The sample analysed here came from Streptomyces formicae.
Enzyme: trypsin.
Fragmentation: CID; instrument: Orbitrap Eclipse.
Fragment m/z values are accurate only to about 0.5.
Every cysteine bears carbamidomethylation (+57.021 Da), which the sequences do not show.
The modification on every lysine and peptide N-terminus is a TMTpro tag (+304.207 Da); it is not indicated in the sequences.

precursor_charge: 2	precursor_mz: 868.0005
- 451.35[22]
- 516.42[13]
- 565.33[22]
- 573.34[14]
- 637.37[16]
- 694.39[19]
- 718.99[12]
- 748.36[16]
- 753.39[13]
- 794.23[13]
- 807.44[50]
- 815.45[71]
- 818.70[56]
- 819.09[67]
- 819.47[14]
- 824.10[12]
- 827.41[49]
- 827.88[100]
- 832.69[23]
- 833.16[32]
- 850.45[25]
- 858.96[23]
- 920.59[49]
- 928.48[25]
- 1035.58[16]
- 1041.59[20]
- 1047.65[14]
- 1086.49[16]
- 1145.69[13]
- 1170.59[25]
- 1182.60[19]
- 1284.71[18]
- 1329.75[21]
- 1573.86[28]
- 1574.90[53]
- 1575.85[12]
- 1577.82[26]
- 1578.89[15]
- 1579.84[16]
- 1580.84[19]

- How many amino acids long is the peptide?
  The peptide has 9 residues.

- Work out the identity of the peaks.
  451.35 y1, 565.33 y2, 694.39 y3, 807.44 y4, 815.45 b4, 858.96 prec-H2O(2+), 920.59 y5, 928.48 b5, 1035.58 y6, 1041.59 b6, 1170.59 b7, 1182.60 y7, 1284.71 b8, 1329.75 y8

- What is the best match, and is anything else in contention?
  1. TFFDILENK (99%)